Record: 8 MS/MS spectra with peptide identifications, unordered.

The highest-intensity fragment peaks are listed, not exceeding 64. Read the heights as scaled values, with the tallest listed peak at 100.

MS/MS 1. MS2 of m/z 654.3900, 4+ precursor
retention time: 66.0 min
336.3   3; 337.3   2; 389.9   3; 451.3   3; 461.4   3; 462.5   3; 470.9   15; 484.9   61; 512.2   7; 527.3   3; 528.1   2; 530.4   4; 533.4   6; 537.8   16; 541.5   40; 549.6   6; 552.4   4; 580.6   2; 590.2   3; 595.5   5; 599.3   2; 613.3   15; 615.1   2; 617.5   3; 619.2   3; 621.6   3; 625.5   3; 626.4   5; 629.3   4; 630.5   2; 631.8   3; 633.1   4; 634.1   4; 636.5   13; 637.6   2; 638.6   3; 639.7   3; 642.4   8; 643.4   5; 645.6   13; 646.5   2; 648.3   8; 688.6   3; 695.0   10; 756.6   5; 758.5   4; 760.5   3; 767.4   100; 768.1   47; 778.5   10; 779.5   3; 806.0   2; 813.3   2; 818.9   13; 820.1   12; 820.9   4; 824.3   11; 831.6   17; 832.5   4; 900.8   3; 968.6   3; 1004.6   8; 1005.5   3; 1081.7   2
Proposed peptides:
#1 (tmtpro)-LDLNAHIPK(tmtpro)PEPETK(tmtpro): 99%
Modified residues: a TMTpro tag on the N-terminus, a TMTpro tag on K9 and a TMTpro tag on K15; Theoretical neutral mass: 2613.5312 Da; Explained intensity: 57%; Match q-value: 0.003; Stretches of unproven order: L1-D2, L3-A5, P8-K9, P10-E11
Peak assignments:
336.3   3 none; 337.3   2 none; 389.9   3 none; 451.3   3 y1; 461.4   3 none; 462.5   3 none; 470.9   15 none; 484.9   61 b6^2+; 512.2   7 none; 527.3   3 none; 528.1   2 none; 530.4   4 none; 533.4   6 b2; 537.8   16 b9^3+; 541.5   40 b7^2+; 549.6   6 none; 552.4   4 y2; 580.6   2 none; 590.2   3 none; 595.5   5 none; 599.3   2 none; 613.3   15 b11^3+ or y11-18^3+; 615.1   2 none; 617.5   3 none; 619.2   3 none; 621.6   3 none; 625.5   3 none; 626.4   5 none; 629.3   4 none; 630.5   2 none; 631.8   3 none; 633.1   4 none; 634.1   4 none; 636.5   13 none; 637.6   2 none; 638.6   3 none; 639.7   3 none; 642.4   8 none; 643.4   5 none; 645.6   13 b12^3+; 646.5   2 none; 648.3   8 none; 688.6   3 none; 695.0   10 y13^3+; 756.6   5 none; 758.5   4 none; 760.5   3 none; 767.4   100 y8^2+; 768.1   47 none; 778.5   10 y4; 779.5   3 y4 13C; 806.0   2 none; 813.3   2 none; 818.9   13 none; 820.1   12 none; 820.9   4 none; 824.3   11 y9^2+; 831.6   17 b5; 832.5   4 b5 13C; 900.8   3 none; 968.6   3 b6; 1004.6   8 y6; 1005.5   3 y6 13C; 1081.7   2 b7

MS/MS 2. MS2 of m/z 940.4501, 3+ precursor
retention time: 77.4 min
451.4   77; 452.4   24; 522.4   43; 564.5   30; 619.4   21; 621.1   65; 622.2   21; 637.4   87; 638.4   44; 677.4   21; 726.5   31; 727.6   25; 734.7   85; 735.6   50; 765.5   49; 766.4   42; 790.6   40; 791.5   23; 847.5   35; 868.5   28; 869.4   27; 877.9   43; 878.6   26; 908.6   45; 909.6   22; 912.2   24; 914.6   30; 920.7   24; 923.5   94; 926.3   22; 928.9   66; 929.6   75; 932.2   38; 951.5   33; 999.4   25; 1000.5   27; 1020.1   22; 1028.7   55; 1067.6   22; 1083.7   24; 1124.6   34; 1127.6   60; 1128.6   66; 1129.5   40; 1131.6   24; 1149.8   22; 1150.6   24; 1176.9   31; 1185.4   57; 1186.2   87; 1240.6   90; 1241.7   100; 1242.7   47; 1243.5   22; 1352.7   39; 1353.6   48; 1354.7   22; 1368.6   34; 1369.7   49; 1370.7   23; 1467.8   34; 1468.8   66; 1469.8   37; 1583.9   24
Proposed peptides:
#1 (tmtpro)-FDGEDMQIQVDNGDWQDAK(tmtpro): 99%
Modified residues: a TMTpro tag on the N-terminus and a TMTpro tag on K19; Theoretical neutral mass: 2818.3365 Da; Explained intensity: 35%; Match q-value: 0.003; Stretches of unproven order: F1-D5, D11-G13
Peak assignments:
451.4   77 y1; 452.4   24 none; 522.4   43 y2; 564.5   30 none; 619.4   21 y3-18 or y8^2+; 621.1   65 none; 622.2   21 none; 637.4   87 y3; 638.4   44 y3 13C; 677.4   21 none; 726.5   31 y10^2+; 727.6   25 none; 734.7   85 b10^2+; 735.6   50 none; 765.5   49 y4; 766.4   42 none; 790.6   40 y11^2+; 791.5   23 none; 847.5   35 none; 868.5   28 b5; 869.4   27 none; 877.9   43 b13^2+; 878.6   26 none; 908.6   45 none; 909.6   22 none; 912.2   24 none; 914.6   30 none; 920.7   24 none; 923.5   94 none; 926.3   22 none; 928.9   66 none; 929.6   75 none; 932.2   38 none; 951.5   33 y5; 999.4   25 b6; 1000.5   27 none; 1020.1   22 none; 1028.7   55 none; 1067.6   22 none; 1083.7   24 none; 1124.6   34 none; 1127.6   60 b7; 1128.6   66 none; 1129.5   40 none; 1131.6   24 none; 1149.8   22 b17^2+; 1150.6   24 none; 1176.9   31 none; 1185.4   57 b18^2+; 1186.2   87 none; 1240.6   90 b8; 1241.7   100 none; 1242.7   47 none; 1243.5   22 none; 1352.7   39 y9; 1353.6   48 none; 1354.7   22 none; 1368.6   34 b9; 1369.7   49 none; 1370.7   23 none; 1467.8   34 b10; 1468.8   66 none; 1469.8   37 none; 1583.9   24 none

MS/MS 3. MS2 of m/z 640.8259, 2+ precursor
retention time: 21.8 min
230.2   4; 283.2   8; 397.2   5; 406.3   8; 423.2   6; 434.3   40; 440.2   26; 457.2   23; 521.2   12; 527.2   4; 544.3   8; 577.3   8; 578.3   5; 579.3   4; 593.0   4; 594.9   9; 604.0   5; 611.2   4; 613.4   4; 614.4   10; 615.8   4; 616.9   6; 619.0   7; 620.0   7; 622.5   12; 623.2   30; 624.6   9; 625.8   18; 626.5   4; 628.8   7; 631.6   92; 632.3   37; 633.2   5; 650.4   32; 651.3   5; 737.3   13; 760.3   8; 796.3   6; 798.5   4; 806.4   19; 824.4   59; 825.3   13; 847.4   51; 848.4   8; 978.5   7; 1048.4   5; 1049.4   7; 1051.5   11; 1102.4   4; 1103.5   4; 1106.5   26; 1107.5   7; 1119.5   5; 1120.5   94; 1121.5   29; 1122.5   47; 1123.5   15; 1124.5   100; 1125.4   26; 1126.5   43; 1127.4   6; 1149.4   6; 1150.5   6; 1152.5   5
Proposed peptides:
#1 (tmtpro)-ESESSPGQR: 99%
Modified residues: a TMTpro tag on the N-terminus; Theoretical neutral mass: 1279.6329 Da; Explained intensity: 34%; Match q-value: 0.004; Stretches of unproven order: P6-G7
Peak assignments:
230.2   4 none; 283.2   8 none; 397.2   5 none; 406.3   8 a1; 423.2   6 none; 434.3   40 b1; 440.2   26 y4-17; 457.2   23 y4; 521.2   12 b2; 527.2   4 y5-17; 544.3   8 y5; 577.3   8 none; 578.3   5 none; 579.3   4 none; 593.0   4 none; 594.9   9 none; 604.0   5 none; 611.2   4 none; 613.4   4 none; 614.4   10 y6-17; 615.8   4 none; 616.9   6 none; 619.0   7 none; 620.0   7 none; 622.5   12 none; 623.2   30 none; 624.6   9 none; 625.8   18 none; 626.5   4 none; 628.8   7 none; 631.6   92 none; 632.3   37 none; 633.2   5 none; 650.4   32 b3; 651.3   5 b3 13C; 737.3   13 b4; 760.3   8 y7; 796.3   6 none; 798.5   4 none; 806.4   19 b5-18; 824.4   59 b5; 825.3   13 b5 13C; 847.4   51 y8; 848.4   8 y8 13C; 978.5   7 b7; 1048.4   5 none; 1049.4   7 none; 1051.5   11 none; 1102.4   4 none; 1103.5   4 none; 1106.5   26 b8; 1107.5   7 b8 13C; 1119.5   5 none; 1120.5   94 none; 1121.5   29 none; 1122.5   47 none; 1123.5   15 none; 1124.5   100 none; 1125.4   26 none; 1126.5   43 none; 1127.4   6 none; 1149.4   6 none; 1150.5   6 none; 1152.5   5 none

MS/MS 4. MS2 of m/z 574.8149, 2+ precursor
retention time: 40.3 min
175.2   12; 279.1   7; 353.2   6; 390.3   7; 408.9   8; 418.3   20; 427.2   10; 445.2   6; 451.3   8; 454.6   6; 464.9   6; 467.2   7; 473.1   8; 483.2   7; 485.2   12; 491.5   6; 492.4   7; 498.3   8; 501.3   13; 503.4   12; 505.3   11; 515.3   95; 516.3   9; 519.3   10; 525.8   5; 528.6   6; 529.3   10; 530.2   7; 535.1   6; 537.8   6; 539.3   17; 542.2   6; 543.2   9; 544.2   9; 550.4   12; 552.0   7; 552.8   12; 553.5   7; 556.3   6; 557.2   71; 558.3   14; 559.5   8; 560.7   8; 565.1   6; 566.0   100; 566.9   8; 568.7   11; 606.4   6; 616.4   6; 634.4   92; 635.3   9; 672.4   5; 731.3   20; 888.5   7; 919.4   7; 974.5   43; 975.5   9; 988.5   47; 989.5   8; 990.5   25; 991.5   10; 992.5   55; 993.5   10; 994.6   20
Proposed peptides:
#1 (tmtpro)-LSEPQDR: 90%
Modified residues: a TMTpro tag on the N-terminus; Theoretical neutral mass: 1147.6158 Da; Explained intensity: 42%; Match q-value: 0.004; Stretches of unproven order: P4-D6
Peak assignments:
175.2   12 y1; 279.1   7 none; 353.2   6 none; 390.3   7 a1; 408.9   8 none; 418.3   20 b1 or y3; 427.2   10 none; 445.2   6 none; 451.3   8 none; 454.6   6 none; 464.9   6 none; 467.2   7 none; 473.1   8 none; 483.2   7 none; 485.2   12 none; 491.5   6 none; 492.4   7 none; 498.3   8 none; 501.3   13 none; 503.4   12 none; 505.3   11 b2; 515.3   95 y4; 516.3   9 y4 13C; 519.3   10 none; 525.8   5 none; 528.6   6 none; 529.3   10 none; 530.2   7 none; 535.1   6 none; 537.8   6 none; 539.3   17 none; 542.2   6 none; 543.2   9 none; 544.2   9 none; 550.4   12 none; 552.0   7 none; 552.8   12 none; 553.5   7 none; 556.3   6 none; 557.2   71 none; 558.3   14 none; 559.5   8 none; 560.7   8 none; 565.1   6 none; 566.0   100 precursor-18^2+; 566.9   8 none; 568.7   11 none; 606.4   6 a3; 616.4   6 b3-18; 634.4   92 b3; 635.3   9 b3 13C; 672.4   5 none; 731.3   20 y6; 888.5   7 none; 919.4   7 none; 974.5   43 b6; 975.5   9 b6 13C; 988.5   47 none; 989.5   8 none; 990.5   25 none; 991.5   10 none; 992.5   55 none; 993.5   10 none; 994.6   20 none

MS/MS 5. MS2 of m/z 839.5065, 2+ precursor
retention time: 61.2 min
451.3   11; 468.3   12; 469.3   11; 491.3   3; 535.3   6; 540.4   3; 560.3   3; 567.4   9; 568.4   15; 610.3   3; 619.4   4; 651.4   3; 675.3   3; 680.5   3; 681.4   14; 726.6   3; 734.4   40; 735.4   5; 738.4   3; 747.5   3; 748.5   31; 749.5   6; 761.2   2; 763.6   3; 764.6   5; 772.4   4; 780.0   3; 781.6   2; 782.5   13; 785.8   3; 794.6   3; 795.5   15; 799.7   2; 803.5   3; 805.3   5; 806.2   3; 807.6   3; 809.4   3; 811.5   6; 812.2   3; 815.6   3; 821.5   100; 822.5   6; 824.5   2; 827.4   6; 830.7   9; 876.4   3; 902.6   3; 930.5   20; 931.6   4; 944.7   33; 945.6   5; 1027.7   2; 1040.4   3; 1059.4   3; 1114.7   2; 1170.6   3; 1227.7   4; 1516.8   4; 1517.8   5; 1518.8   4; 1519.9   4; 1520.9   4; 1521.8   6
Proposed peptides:
#1 (tmtpro)-SVQDPVPSIK(tmtpro): 99%
Modified residues: a TMTpro tag on the N-terminus and a TMTpro tag on K10; Theoretical neutral mass: 1676.9958 Da; Explained intensity: 37%; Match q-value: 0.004; Stretches of unproven order: S1-V2, P5-V6
Peak assignments:
451.3   11 y1; 468.3   12 none; 469.3   11 none; 491.3   3 b2; 535.3   6 none; 540.4   3 none; 560.3   3 none; 567.4   9 none; 568.4   15 none; 610.3   3 none; 619.4   4 b3; 651.4   3 y3; 675.3   3 none; 680.5   3 none; 681.4   14 none; 726.6   3 none; 734.4   40 b4; 735.4   5 b4 13C; 738.4   3 none; 747.5   3 none; 748.5   31 y4; 749.5   6 y4 13C; 761.2   2 none; 763.6   3 none; 764.6   5 none; 772.4   4 none; 780.0   3 none; 781.6   2 none; 782.5   13 none; 785.8   3 none; 794.6   3 none; 795.5   15 none; 799.7   2 none; 803.5   3 a5; 805.3   5 none; 806.2   3 none; 807.6   3 none; 809.4   3 none; 811.5   6 none; 812.2   3 none; 815.6   3 none; 821.5   100 none; 822.5   6 none; 824.5   2 none; 827.4   6 none; 830.7   9 precursor-18^2+; 876.4   3 none; 902.6   3 a6; 930.5   20 b6; 931.6   4 b6 13C; 944.7   33 y6; 945.6   5 y6 13C; 1027.7   2 b7; 1040.4   3 none; 1059.4   3 none; 1114.7   2 b8; 1170.6   3 none; 1227.7   4 b9; 1516.8   4 none; 1517.8   5 none; 1518.8   4 none; 1519.9   4 none; 1520.9   4 none; 1521.8   6 none

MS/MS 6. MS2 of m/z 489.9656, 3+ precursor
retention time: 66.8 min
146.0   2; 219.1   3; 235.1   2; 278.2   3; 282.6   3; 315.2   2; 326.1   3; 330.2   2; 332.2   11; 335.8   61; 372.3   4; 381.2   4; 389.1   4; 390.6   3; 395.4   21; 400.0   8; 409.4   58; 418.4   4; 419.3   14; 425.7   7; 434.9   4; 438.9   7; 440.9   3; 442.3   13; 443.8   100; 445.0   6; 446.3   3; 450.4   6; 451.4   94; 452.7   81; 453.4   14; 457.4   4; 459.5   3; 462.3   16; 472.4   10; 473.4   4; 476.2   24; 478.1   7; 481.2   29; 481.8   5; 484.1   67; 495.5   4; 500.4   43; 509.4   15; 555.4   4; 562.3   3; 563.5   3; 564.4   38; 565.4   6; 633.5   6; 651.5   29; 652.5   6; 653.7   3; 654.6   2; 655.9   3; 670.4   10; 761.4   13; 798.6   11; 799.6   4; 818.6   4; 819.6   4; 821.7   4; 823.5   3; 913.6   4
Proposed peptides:
#1 (tmtpro)-HIDFSLK(tmtpro): 98%
Modified residues: a TMTpro tag on the N-terminus and a TMTpro tag on K7; Theoretical neutral mass: 1466.8742 Da; Explained intensity: 70%; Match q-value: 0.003; Stretches of unproven order: none
Peak assignments:
146.0   2 none; 219.1   3 none; 235.1   2 none; 278.2   3 b2^2+; 282.6   3 none; 315.2   2 none; 326.1   3 none; 330.2   2 none; 332.2   11 none; 335.8   61 b3^2+; 372.3   4 none; 381.2   4 none; 389.1   4 none; 390.6   3 none; 395.4   21 none; 400.0   8 y4^2+; 409.4   58 b4^2+; 418.4   4 none; 419.3   14 none; 425.7   7 none; 434.9   4 none; 438.9   7 none; 440.9   3 none; 442.3   13 b1; 443.8   100 b5-18^2+; 445.0   6 none; 446.3   3 none; 450.4   6 none; 451.4   94 y1; 452.7   81 b5^2+; 453.4   14 none; 457.4   4 y5^2+; 459.5   3 none; 462.3   16 none; 472.4   10 none; 473.4   4 none; 476.2   24 none; 478.1   7 none; 481.2   29 none; 481.8   5 none; 484.1   67 precursor-18^3+; 495.5   4 none; 500.4   43 b6-18^2+; 509.4   15 b6^2+; 555.4   4 b2; 562.3   3 none; 563.5   3 none; 564.4   38 y2; 565.4   6 y2 13C; 633.5   6 y3-18; 651.5   29 y3; 652.5   6 none; 653.7   3 none; 654.6   2 none; 655.9   3 none; 670.4   10 b3; 761.4   13 none; 798.6   11 y4; 799.6   4 y4 13C; 818.6   4 none; 819.6   4 none; 821.7   4 none; 823.5   3 none; 913.6   4 y5

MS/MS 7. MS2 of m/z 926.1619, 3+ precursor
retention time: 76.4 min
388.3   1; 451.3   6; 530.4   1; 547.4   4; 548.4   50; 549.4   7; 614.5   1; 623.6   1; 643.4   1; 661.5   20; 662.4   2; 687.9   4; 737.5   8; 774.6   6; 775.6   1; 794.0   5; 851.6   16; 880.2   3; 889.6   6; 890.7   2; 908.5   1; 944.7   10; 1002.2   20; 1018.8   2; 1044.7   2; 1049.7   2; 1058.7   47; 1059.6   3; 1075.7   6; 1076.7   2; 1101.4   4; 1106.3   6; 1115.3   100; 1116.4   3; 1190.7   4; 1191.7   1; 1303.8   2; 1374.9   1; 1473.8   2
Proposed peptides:
#1 (tmtpro)-THAGPNSEFEVLDGEDILPK(tmtpro): 99%
Modified residues: a TMTpro tag on the N-terminus and a TMTpro tag on K20; Theoretical neutral mass: 2775.4576 Da; Explained intensity: 93%; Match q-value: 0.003; Stretches of unproven order: T1-E10
Peak assignments:
388.3   1 none; 451.3   6 y1; 530.4   1 none; 547.4   4 none; 548.4   50 y2; 549.4   7 y2 13C; 614.5   1 none; 623.6   1 none; 643.4   1 none; 661.5   20 y3; 662.4   2 y3 13C; 687.9   4 b10^2+; 737.5   8 b11^2+; 774.6   6 y4; 775.6   1 y4 13C; 794.0   5 b12^2+; 851.6   16 b13^2+; 880.2   3 b14^2+; 889.6   6 y5; 890.7   2 y5 13C; 908.5   1 none; 944.7   10 b15^2+; 1002.2   20 b16^2+; 1018.8   2 none; 1044.7   2 y16-18^2+; 1049.7   2 b17-18^2+; 1058.7   47 b17^2+; 1059.6   3 none; 1075.7   6 y7; 1076.7   2 y7 13C; 1101.4   4 none; 1106.3   6 b18-18^2+; 1115.3   100 b18^2+; 1116.4   3 none; 1190.7   4 y8; 1191.7   1 y8 13C; 1303.8   2 y9; 1374.9   1 none; 1473.8   2 b11

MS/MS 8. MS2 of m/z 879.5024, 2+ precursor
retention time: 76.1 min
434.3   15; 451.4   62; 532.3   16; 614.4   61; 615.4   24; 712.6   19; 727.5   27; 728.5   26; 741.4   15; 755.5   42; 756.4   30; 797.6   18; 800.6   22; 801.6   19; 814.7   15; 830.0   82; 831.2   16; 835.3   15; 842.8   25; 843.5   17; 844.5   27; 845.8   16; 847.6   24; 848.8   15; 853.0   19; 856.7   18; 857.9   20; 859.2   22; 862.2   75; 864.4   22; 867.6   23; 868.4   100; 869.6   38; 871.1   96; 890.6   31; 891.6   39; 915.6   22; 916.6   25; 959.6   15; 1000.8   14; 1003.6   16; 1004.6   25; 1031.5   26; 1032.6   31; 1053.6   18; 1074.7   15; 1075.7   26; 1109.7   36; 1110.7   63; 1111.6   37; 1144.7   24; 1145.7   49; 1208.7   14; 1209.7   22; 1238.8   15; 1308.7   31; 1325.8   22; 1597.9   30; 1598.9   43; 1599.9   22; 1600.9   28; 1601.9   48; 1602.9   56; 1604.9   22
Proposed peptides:
#1 (tmtpro)-ESYAIYIYK(tmtpro): 99%
Modified residues: a TMTpro tag on the N-terminus and a TMTpro tag on K9; Theoretical neutral mass: 1756.9897 Da; Explained intensity: 25%; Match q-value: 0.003; Stretches of unproven order: S2-Y3
Peak assignments:
434.3   15 b1; 451.4   62 y1; 532.3   16 none; 614.4   61 y2; 615.4   24 y2 13C; 712.6   19 none; 727.5   27 y3; 728.5   26 none; 741.4   15 none; 755.5   42 b4; 756.4   30 none; 797.6   18 none; 800.6   22 none; 801.6   19 none; 814.7   15 none; 830.0   82 none; 831.2   16 none; 835.3   15 none; 842.8   25 none; 843.5   17 none; 844.5   27 none; 845.8   16 none; 847.6   24 none; 848.8   15 none; 853.0   19 none; 856.7   18 none; 857.9   20 none; 859.2   22 none; 862.2   75 none; 864.4   22 none; 867.6   23 none; 868.4   100 b5; 869.6   38 b5 13C; 871.1   96 none; 890.6   31 y4; 891.6   39 none; 915.6   22 none; 916.6   25 none; 959.6   15 none; 1000.8   14 none; 1003.6   16 y5; 1004.6   25 none; 1031.5   26 b6; 1032.6   31 none; 1053.6   18 none; 1074.7   15 y6; 1075.7   26 none; 1109.7   36 none; 1110.7   63 none; 1111.6   37 none; 1144.7   24 b7; 1145.7   49 none; 1208.7   14 none; 1209.7   22 none; 1238.8   15 none; 1308.7   31 none; 1325.8   22 none; 1597.9   30 none; 1598.9   43 none; 1599.9   22 none; 1600.9   28 none; 1601.9   48 none; 1602.9   56 none; 1604.9   22 none

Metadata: Taxonomy: Drosophila melanogaster. Experimental condition: material: larval brain; extract: streptavidin pull-down of biotinylated proteins. Cleaved with trypsin. Recorded with CID fragmentation (instrument: Orbitrap Fusion Lumos). Fragment m/z values are accurate only to about 0.5.